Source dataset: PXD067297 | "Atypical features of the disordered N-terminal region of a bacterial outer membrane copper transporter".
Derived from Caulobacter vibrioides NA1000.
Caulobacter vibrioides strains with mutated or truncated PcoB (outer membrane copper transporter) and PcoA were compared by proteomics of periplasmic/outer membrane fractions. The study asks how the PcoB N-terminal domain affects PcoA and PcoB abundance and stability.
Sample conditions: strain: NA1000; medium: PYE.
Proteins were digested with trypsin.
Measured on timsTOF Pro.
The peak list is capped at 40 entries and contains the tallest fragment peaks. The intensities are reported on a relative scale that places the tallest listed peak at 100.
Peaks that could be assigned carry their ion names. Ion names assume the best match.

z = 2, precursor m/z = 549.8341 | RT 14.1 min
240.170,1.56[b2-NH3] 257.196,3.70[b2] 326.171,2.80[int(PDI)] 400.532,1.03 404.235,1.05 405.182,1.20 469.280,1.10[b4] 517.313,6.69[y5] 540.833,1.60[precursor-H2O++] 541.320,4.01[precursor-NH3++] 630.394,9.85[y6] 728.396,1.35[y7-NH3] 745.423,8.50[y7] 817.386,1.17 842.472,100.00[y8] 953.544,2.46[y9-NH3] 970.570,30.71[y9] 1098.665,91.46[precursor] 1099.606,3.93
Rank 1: KKPDILAASR
How sure: high
Other possibilities: nothing close
Modifications: none; Mass error: -1.9 ppm; Bonds covered: 5 of 9; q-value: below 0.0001; Neutral mass: 1097.654 Da; Stretches of unproven order: L6-R10